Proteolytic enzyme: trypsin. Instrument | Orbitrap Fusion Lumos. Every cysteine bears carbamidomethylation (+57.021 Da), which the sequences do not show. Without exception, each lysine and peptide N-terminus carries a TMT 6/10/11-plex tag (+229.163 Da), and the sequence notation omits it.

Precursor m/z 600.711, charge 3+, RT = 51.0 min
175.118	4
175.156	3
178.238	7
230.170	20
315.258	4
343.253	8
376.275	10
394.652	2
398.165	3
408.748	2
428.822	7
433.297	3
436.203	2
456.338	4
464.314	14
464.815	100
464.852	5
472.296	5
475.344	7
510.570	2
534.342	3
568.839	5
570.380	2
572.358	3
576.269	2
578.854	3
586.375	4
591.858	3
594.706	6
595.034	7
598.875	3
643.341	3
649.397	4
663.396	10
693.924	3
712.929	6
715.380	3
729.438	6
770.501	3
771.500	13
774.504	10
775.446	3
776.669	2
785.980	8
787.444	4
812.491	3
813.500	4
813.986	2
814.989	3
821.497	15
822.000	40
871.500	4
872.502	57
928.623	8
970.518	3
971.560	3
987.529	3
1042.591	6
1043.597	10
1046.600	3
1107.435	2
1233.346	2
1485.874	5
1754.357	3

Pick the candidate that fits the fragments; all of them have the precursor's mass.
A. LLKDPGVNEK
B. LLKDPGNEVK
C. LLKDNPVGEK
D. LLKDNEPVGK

The answer is LLKDPGNEVK, option B.

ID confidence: 99%
Peak annotations: y1 at 376.275 | y2 at 475.344 | y5 at 775.446 | y6 at 872.502 | y7 at 987.529 | y9 2+ at 729.438 | b1 at 343.253 | b2 at 456.338 | b4 at 928.623 | b4 2+ at 464.815 | b7 2+ at 598.875 | b8 2+ at 663.396 | b9 2+ at 712.929 | y3-H2O at 586.375 | a1 at 315.258 | parent-H2O 3+ at 594.706 | parent-NH3 3+ at 595.034 | PGNE internal at 398.165 | whole tag at 230.170